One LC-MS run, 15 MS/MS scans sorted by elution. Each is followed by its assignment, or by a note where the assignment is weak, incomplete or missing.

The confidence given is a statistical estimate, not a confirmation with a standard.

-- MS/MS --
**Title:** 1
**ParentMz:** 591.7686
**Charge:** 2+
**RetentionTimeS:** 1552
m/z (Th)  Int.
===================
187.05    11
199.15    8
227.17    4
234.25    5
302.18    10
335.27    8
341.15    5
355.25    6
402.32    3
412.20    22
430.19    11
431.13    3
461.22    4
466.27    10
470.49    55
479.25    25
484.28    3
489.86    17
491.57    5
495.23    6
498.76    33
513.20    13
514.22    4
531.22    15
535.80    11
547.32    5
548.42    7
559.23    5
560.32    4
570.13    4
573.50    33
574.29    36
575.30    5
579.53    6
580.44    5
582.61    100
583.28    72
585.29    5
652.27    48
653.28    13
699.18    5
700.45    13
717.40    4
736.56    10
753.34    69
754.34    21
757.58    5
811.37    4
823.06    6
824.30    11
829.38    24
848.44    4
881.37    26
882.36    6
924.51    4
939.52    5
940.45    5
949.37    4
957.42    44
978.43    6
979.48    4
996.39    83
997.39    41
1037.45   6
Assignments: 234.25: y2 +SK, 335.27: y3 +T, 466.27: y4 +M, 652.27: y6 +GE, 753.34: y7 +T, 824.30: y8 +A, 881.37: y9 +G, 996.39: y10 +N(deam), 498.76: y10 2+, 548.42: y11 2+ +V, 187.05: b2 +SV, 302.18: b3 +N(deam), 430.19: b5 +GA, 531.22: b6 +T, 717.40: b8 +GE, 848.44: b9 +M, 949.37: b10 +T, 978.43: y10-H2O, 489.86: y10-H2O 2+, 341.15: b4-H2O, 412.20: b5-H2O, 513.20: b6-H2O, 570.13: b7-H2O, 699.18: b8-H2O, 402.32: a5, 582.61: precursor-H2O 2+, 431.13: b5 13C, 653.28: y6 13C, 754.34: y7 13C, 882.36: y9 13C, 979.48: y10-H2O 13C, 997.39: y10 13C
Matches:
1) SVN(deam)GATGEMTSK [0.99]
Mods: deamidation on N3
Bond coverage: 9 of 11
Observed mass: 1181.523 Da

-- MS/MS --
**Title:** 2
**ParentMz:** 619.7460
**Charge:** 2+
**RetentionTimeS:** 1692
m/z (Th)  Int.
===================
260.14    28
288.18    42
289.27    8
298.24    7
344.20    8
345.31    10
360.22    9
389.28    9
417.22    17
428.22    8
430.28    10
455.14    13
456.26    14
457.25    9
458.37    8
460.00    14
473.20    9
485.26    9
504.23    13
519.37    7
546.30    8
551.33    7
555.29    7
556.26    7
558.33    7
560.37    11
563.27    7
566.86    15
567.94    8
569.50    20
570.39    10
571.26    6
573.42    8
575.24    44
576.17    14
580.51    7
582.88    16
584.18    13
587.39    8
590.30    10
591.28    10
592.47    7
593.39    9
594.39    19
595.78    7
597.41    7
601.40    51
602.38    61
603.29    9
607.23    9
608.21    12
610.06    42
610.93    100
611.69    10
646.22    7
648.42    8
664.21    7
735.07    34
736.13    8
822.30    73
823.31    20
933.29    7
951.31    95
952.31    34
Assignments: 575.24: y5, 822.30: y7 +SC(cam), 951.31: y8 +E, 417.22: b3 +TWE, 504.23: b4 +S, 664.21: b5 +C(cam), 558.33: y5-NH3, 646.22: b5-H2O, 260.14: a2, 288.18: b2 or y5 2+, 610.93: precursor-H2O 2+, 576.17: y5 13C, 823.31: y7 13C, 952.31: y8 13C
Matches:
1) TWESC(cam)N(deam)GNNR [0.95]
Mods: carbamidomethylation on C5 and deamidation on N6
Bond coverage: 4 of 9
Observed mass: 1237.477 Da

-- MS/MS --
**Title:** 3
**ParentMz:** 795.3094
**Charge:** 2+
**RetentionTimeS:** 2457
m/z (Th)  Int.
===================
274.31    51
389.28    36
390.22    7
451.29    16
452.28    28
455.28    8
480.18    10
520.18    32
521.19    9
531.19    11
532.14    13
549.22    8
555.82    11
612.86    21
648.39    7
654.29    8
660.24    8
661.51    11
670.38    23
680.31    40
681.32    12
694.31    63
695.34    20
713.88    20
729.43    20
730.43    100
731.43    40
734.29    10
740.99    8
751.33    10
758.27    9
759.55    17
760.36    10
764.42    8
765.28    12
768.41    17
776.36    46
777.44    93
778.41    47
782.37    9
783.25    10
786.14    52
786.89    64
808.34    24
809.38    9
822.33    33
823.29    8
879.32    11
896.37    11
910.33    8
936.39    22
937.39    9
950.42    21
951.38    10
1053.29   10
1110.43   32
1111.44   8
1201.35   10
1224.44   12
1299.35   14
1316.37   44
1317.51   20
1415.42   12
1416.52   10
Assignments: 274.31: y2 +VR, 389.28: y3 +D, 520.18: y4 +M, 680.31: y5 +C(cam), 808.34: y6 +Q, 936.39: y7 +Q, 1110.43: y8 +C(pam), 555.82: y8 2+, 1224.44: y9 +N, 612.86: y9 2+, 670.38: y10 2+ +D, 713.88: y11 2+ +S, 480.18: b4, 654.29: b5 +C(pam), 782.37: b6 +Q, 910.33: b7 +Q, 1201.35: b9 +C(cam)M, 1316.37: b10 +D, 1415.42: b11 +V, 765.28: b6-NH3, 1053.29: b8-NH3, 1299.35: b10-NH3, 786.14: precursor-H2O 2+, 390.22: y3 13C, 521.19: y4 13C, 681.32: y5 13C, 809.38: y6 13C, 937.39: y7 13C, 1111.44: y8 13C, 1317.51: b10 13C, 1416.52: b11 13C
Matches:
1) YSDNC(pam)QQC(cam)MDVR [0.90]
Mods: propionamide on C5 and carbamidomethylation on C8
Bond coverage: 11 of 11
Observed mass: 1588.604 Da

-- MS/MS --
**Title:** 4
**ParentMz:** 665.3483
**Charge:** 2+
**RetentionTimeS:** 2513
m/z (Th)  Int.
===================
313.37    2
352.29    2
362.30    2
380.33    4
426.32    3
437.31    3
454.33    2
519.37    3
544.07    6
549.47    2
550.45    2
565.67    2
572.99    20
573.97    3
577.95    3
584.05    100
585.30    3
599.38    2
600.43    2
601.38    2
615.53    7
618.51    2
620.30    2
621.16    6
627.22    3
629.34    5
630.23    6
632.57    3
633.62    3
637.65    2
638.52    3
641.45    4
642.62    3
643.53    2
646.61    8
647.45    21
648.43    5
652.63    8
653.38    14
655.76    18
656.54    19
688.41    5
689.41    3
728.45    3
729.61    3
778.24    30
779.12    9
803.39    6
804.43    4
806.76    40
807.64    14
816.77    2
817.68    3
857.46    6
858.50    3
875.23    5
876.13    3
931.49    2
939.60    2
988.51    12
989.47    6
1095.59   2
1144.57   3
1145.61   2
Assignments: 362.30: y3 +QSK, 688.41: y5 +YY, 803.39: y6 +D, 931.49: y7 +K, 988.51: y8 +G, 1144.57: y10 +GV, 572.99: y10 2+, 641.45: b7, 1095.59: b10 +YYQ, 380.33: b5-H2O, 655.76: precursor-H2O 2+, 689.41: y5 13C, 989.47: y8 13C, 1145.61: y10 13C
Matches:
1) ALGVGKDYYQSK isolated at M+1 [0.99]
Mods: none
Bond coverage: 7 of 11
Observed mass: 1328.682 Da (M+1 peak)

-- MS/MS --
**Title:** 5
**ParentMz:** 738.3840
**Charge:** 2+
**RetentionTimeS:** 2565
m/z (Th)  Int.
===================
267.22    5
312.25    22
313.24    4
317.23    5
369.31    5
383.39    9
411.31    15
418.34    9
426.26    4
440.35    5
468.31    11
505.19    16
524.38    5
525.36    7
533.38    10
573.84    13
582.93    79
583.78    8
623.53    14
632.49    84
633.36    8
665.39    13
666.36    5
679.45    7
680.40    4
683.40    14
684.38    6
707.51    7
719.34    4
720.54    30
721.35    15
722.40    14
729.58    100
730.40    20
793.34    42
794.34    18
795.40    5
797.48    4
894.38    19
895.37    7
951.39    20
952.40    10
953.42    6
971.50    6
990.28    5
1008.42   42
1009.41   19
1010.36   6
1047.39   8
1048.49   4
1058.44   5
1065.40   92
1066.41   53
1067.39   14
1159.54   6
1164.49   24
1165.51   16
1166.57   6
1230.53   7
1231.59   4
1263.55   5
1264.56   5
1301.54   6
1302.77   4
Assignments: 317.23: y3 +AAR, 418.34: y4 +T, 505.19: y5 +S, 793.34: y8 +GGC(pam), 894.38: y9 +T, 951.39: y10 +G, 1008.42: y11 +G, 1065.40: y12 +G, 533.38: y12 2+, 1164.49: y13 +V, 582.93: y13 2+, 1263.55: y14 +V, 632.49: y14 2+, 312.25: b3 +LVV, 411.31: b4 +V, 468.31: b5 +G, 525.36: b6 +G, 683.40: b8 +GT, 797.48: b10 +GG, 971.50: b11 +C(pam), 1058.44: b12 +S, 1159.54: b13 +T, 1230.53: b14 +A, 1301.54: b15 +A, 719.34: y7-NH3, 1047.39: y12-H2O, 573.84: y13-H2O 2+, 665.39: b8-H2O, 383.39: a4, 440.35: a5, 729.58: precursor-H2O 2+, 684.38: b8 13C, 794.34: y8 13C, 895.37: y9 13C, 952.40: y10 13C, 1009.41: y11 13C, 1066.41: y12 13C, 1165.51: y13 13C, 1231.59: b14 13C
Matches:
1) LVVVGGGTGGC(pam)STAAR [0.90]
Mods: propionamide on C11
Bond coverage: 13 of 15
Observed mass: 1474.753 Da

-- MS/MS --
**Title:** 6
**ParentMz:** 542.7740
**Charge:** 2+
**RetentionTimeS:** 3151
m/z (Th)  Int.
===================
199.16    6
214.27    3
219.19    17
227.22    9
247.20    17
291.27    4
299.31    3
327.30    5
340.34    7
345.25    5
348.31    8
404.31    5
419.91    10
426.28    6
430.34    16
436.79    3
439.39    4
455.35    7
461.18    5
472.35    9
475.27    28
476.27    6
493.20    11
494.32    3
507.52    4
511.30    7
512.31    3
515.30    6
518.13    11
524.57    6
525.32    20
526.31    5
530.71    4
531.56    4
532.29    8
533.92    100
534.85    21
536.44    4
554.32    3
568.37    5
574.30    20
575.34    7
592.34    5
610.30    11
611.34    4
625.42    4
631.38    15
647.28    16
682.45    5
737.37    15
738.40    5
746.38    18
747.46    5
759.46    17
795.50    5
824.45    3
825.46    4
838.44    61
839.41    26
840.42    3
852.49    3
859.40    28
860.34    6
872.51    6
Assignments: 475.27: y4, 574.30: y5 +V, 737.37: y6 +Y, 838.44: y7 +T, 419.91: y7 2+, 247.20: b2 +FV, 348.31: b3 +T, 511.30: b4 +Y, 610.30: b5 +V, 493.20: b4-H2O, 592.34: b5-H2O, 219.19: a2, 533.92: precursor-H2O 2+, 476.27: y4 13C, 494.32: b4-H2O 13C, 512.31: b4 13C, 575.34: y5 13C, 611.34: b5 13C, 738.40: y6 13C, 839.41: y7 13C
Matches:
1) FVTYVN(deam)GQR [0.85]
2) FVTYVNGQ(deam)R [0.10]
Mods: deamidation on N6
Bond coverage: 4 of 8
Observed mass: 1083.533 Da

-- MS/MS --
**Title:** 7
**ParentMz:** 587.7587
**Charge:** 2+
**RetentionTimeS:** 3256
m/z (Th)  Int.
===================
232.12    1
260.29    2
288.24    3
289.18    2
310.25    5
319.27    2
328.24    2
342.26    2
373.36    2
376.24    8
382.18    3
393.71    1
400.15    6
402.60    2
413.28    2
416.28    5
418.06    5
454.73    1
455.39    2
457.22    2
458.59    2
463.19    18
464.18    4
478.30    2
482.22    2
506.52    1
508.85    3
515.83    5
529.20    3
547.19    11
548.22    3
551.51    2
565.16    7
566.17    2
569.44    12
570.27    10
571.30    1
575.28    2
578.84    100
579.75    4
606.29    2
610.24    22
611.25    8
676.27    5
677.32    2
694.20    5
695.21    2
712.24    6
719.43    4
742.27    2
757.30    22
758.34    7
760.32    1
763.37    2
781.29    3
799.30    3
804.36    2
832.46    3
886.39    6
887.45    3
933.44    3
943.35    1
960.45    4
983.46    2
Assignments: 232.12: y2 +GR, 376.24: y4 +GS, 463.19: y5 +S, 610.24: y6 +F, 757.30: y7 +F, 886.39: y8 +E, 515.83: y10 2+ +GS, 418.06: b5, 565.16: b6 +F, 712.24: b7 +F, 799.30: b8 +S, 943.35: b10 +GS, 400.15: b5-H2O, 547.19: b6-H2O, 694.20: b7-H2O, 781.29: b8-H2O, 578.84: precursor-H2O 2+, 464.18: y5 13C, 548.22: b6-H2O 13C, 566.17: b6 13C, 611.25: y6 13C, 695.21: b7-H2O 13C, 758.34: y7 13C, 887.45: y8 13C
Matches:
1) SGGSEFFSGSGR [0.99]
Mods: none
Bond coverage: 7 of 11
Observed mass: 1173.503 Da
Peptide ends: one end was not made by the enzyme

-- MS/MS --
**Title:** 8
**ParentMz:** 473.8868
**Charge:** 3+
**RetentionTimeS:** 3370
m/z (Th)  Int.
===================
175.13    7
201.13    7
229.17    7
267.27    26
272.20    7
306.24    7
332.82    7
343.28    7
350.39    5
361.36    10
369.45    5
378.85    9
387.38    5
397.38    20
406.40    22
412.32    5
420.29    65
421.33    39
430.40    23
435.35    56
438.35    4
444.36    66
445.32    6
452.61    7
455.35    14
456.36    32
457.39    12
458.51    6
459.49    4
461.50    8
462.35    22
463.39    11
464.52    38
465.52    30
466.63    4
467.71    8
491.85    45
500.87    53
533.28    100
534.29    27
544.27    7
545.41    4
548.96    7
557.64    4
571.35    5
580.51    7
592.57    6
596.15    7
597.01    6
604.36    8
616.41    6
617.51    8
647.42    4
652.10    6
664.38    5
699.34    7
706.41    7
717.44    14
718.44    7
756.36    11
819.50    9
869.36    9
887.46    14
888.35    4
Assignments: 175.13: y1 +R, 306.24: y2 +M, 420.29: y3 +N, 533.28: y4 +L, 267.27: y4 2+, 664.38: y5 +M, 361.36: y6 2+ +G, 699.34: b7, 350.39: b7 2+, 756.36: b8 +G, 378.85: b8 2+, 887.46: b9 +M, 444.36: b9 2+, 500.87: b10 2+ +L, 869.36: b9-H2O, 435.35: b9-H2O 2+, 491.85: b10-H2O 2+, 534.29: y4 13C, 888.35: b9 13C
Matches:
1) N(deam)GRPTGDGMLNMR [0.95]
Mods: deamidation on N1
Bond coverage: 6 of 12
Observed mass: 1418.639 Da

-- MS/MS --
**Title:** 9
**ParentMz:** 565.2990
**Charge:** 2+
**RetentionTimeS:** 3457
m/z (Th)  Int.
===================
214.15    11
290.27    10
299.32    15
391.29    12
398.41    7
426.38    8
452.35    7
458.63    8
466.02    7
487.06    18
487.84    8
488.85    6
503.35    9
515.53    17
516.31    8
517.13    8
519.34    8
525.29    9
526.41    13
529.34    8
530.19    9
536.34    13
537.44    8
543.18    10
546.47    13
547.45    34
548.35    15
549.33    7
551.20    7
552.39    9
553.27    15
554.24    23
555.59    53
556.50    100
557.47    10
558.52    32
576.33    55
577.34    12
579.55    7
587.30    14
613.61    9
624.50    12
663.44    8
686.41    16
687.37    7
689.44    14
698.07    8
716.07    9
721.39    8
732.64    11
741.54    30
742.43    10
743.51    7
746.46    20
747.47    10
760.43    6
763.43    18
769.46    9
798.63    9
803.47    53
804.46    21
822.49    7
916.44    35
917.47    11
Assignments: 290.27: y2 +N(deam)R, 391.29: y3 +T, 519.34: y4 +Q, 576.33: y5 +G, 689.44: y6 +L, 746.46: y7 +G, 803.47: y8 +G, 916.44: y9 +L, 214.15: b3 +VGG, 536.34: b7-H2O, 721.39: b9-H2O, 822.49: b10-H2O, 299.32: a4, 526.41: a7, 556.50: precursor-H2O 2+, 577.34: y5 13C, 747.47: y7 13C, 804.46: y8 13C, 917.47: y9 13C
Matches:
1) VGGLGGLGQTN(deam)R [0.98]
Mods: deamidation on N11
Bond coverage: 8 of 11
Observed mass: 1128.583 Da

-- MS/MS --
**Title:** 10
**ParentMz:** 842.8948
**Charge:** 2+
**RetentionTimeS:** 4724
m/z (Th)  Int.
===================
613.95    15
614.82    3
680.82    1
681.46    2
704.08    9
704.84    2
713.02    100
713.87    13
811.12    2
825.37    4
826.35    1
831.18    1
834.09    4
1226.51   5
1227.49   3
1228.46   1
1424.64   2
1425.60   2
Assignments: 1226.51: y10, 613.95: y10 2+, 1424.64: y12 +PT, 713.02: y12 2+, 704.08: y12-H2O 2+, 834.09: precursor-H2O 2+, 1227.49: y10 13C, 1425.60: y12 13C
Matches:
1) FIPTPC(pam)NAEM(ox)VYGR [0.35]
Observed mass: 1683.775 Da

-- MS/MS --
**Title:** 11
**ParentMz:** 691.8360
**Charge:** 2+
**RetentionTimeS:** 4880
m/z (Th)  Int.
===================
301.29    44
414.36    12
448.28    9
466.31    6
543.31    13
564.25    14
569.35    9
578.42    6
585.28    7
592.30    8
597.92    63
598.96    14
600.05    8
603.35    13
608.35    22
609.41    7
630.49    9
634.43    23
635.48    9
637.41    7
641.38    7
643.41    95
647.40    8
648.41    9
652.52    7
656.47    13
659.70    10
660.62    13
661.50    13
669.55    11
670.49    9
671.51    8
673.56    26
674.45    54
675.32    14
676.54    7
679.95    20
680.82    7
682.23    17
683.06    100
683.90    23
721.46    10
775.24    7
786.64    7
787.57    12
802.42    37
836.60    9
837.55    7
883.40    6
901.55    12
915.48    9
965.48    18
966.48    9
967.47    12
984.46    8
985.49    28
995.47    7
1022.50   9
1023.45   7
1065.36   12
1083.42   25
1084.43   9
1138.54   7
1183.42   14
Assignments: 448.28: y4, 608.35: y5 +C(cam), 721.46: y6 +I, 965.48: y8 +PF, 569.35: y10 2+ +N(deam)G, 597.92: y11 2+ +G, 641.38: y12 2+ +S, 775.24: b8, 1022.50: y9 or b10, 683.06: precursor-H2O 2+, 609.41: y5 13C, 966.48: y8 13C
Matches:
1) TSGN(deam)GPFIC(cam)SITK [0.90]
Mods: deamidation on N4 and carbamidomethylation on C9
Bond coverage: 7 of 12
Observed mass: 1381.657 Da

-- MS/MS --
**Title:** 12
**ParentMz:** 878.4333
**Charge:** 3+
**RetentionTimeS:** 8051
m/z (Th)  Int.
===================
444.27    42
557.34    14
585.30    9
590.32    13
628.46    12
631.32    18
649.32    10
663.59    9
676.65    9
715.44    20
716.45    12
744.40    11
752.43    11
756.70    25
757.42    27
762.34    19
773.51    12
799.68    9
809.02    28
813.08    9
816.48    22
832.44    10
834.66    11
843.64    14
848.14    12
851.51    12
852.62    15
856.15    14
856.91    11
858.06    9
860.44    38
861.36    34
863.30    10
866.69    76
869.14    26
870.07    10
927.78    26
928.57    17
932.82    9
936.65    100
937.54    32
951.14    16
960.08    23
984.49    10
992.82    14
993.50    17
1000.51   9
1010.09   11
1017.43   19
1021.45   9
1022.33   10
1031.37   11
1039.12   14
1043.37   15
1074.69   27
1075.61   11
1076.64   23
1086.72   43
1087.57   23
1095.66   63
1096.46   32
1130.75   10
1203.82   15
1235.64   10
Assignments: 444.27: y4, 557.34: y5 +L, 628.46: y6 +A, 715.44: y7 +S, 816.48: y8 +T, 1017.43: y10 +SN, 1235.64: y12 +FA, 936.65: y17 2+, 993.50: y18 2+ +I, 1074.69: y19 2+ +Y, 649.32: b5, 762.34: b6 +I, 773.51: b12 2+, 809.02: b13 2+ +A, 852.62: b14 2+ +S, 960.08: b16 2+ +NT, 1039.12: b18 2+ +SA, 1095.66: b19 2+ +L, 1000.51: y10-NH3, 744.40: b6-H2O, 1086.72: b19-H2O 2+, 716.45: y7 13C
Matches:
1) EVEQYIPE(me)HC(cam)VFASNTSALPISK [0.85]
Mods: methylation on E8 and carbamidomethylation on C10
Bond coverage: 12 of 22
Observed mass: 2632.278 Da

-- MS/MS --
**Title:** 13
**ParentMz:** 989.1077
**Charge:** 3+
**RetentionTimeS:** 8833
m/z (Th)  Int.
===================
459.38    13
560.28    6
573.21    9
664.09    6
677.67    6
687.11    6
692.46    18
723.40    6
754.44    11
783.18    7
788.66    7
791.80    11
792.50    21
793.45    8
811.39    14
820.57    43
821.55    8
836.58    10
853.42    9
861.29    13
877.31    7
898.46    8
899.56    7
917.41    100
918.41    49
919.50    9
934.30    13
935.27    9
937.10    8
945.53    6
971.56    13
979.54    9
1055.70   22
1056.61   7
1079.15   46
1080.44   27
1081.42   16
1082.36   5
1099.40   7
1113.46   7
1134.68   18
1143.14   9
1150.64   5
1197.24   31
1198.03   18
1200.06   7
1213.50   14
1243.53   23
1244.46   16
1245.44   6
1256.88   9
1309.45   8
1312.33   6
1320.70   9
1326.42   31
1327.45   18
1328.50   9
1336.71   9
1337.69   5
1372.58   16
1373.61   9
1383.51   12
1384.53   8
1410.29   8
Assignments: 917.41: y8, 1080.44: y9 +Y, 1243.53: y10 +Y, 1372.58: y11 +E, 791.80: y13 2+ +PI, 1055.70: y18 2+, 1197.24: y21 2+ +PAD, 836.58: y22 3+ +N, 898.46: y24 3+ +GE, 573.21: b5, 1099.40: b10, 1213.50: b11 +N, 1326.42: b12 +I, 1383.51: b13 +G, 1336.71: b24 2+, 1410.29: b25 2+ +F, 560.28: y4-H2O, 811.39: y14-H2O 2+, 692.46: y6 or b13 2+, 820.57: y14 2+ or y7, 934.30: y16 2+ or b17-H2O 2+, 918.41: y8 13C, 1081.42: y9 13C, 1244.46: y10 13C, 1327.45: b12 13C, 1373.61: y11 13C, 1384.53: b13 13C
Matches:
1) C(pyrocam)EGENPADKDNIGPIEYYPQGGFHFK [0.65]
Observed mass: 2964.301 Da

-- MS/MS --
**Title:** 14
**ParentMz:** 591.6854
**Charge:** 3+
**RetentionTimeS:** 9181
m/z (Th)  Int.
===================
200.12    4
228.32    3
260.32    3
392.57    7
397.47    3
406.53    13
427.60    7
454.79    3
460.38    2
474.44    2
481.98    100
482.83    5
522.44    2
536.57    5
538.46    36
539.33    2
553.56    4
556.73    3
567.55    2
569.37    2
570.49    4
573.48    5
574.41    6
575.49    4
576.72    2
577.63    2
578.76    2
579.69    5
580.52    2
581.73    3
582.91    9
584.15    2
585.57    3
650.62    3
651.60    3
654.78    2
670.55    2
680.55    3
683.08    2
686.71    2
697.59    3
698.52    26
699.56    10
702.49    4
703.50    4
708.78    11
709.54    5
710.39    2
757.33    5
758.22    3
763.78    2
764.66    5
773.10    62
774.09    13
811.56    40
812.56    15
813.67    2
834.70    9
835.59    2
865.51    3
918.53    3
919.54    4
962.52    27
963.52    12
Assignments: no ion series assigned
Matches: not identified
Observed mass: 1772.034 Da

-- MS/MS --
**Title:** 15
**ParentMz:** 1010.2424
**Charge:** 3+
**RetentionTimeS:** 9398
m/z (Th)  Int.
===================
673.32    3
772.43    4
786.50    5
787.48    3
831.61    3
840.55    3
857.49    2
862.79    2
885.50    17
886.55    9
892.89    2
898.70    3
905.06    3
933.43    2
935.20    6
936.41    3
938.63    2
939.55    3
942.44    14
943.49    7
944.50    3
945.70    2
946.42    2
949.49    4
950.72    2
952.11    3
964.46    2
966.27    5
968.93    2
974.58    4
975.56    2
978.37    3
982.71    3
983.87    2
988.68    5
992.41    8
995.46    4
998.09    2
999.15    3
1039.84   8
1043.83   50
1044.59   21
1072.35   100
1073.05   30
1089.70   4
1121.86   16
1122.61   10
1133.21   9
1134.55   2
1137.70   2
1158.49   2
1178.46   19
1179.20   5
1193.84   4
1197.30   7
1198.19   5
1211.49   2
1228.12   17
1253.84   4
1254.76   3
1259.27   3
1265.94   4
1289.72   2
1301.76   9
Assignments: 939.55: y9, 1043.83: y20 2+, 1072.35: y21 2+ +G, 1121.86: y22 2+ +V, 1178.46: y23 2+ +L, 1228.12: y24 2+ +V, 673.32: b6, 786.50: b7 +L, 885.50: b8 +V, 942.44: b9 +G, 1039.84: b10 +P, 787.48: b7 13C, 886.55: b8 13C, 943.49: b9 13C
Matches:
1) EALLFVLVGPVGAYYPTGLKPVSLLADPK isolated at M+1 [0.85]
Mods: none
Bond coverage: 7 of 28
Observed mass: 3027.705 Da (M+1 peak)

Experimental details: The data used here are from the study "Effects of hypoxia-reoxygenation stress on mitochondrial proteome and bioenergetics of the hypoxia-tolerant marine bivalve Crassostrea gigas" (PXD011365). The sample is from Magallana gigas. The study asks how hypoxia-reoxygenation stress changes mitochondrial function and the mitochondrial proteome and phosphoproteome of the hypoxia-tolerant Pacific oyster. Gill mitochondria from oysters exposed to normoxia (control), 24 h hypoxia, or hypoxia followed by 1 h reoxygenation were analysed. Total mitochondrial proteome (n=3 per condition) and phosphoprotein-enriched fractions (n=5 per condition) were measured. Sample details: material: gill mitochondria; extract: phosphoprotein-enriched mitochondrial proteins. The peptides come from proteins digested with trypsin. Fragmentation was done with CID. Expect fragment mass errors of up to 0.5 m/z.